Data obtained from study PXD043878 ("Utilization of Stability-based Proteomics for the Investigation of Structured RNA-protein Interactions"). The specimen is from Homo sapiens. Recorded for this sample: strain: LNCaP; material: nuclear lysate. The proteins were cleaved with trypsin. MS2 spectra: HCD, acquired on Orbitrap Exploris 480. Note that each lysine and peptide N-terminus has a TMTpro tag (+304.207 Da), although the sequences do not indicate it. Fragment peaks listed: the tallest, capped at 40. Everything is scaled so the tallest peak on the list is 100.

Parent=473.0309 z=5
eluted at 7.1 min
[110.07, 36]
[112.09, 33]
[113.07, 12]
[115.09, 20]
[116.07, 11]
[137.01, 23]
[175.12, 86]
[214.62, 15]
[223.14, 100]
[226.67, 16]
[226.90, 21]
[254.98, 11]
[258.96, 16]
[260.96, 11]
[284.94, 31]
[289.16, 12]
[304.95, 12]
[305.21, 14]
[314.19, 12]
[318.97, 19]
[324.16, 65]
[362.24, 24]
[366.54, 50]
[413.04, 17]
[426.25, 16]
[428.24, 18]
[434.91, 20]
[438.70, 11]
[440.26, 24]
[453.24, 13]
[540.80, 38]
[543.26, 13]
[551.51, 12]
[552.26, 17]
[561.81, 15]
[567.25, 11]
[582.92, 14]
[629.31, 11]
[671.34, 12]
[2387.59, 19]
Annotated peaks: 175.12 y1, 223.14 y3^2, 324.16 y5^2, 438.70 y7^2, 567.25 y9^2, 582.92 y15^3, 362.24 b1, 366.54 b8^3, 453.24 b10^3, 314.19 y2-NH3, 428.24 y3-NH3, 214.62 y3-NH3^2, 543.26 y4-NH3, 629.31 y5-H2O, 540.80 b8-NH3^2, 112.09 imm. R-NH3, 305.21 tag ion
Best hit: GPRPGRGDMEQNDSDNRR
Probability correct: 99%
Modifications: only the fixed ones | Theoretical neutral mass: 2360.1324 Da | Mass error: -6.1 ppm | Cleavages seen: 9 of 17 | Taxon: Homo sapiens | Neutral mass: 2360.118 Da | Order not fixed by the main ion series: P2-R3, P4-D8, N12-D13, S14-D15, N16-R17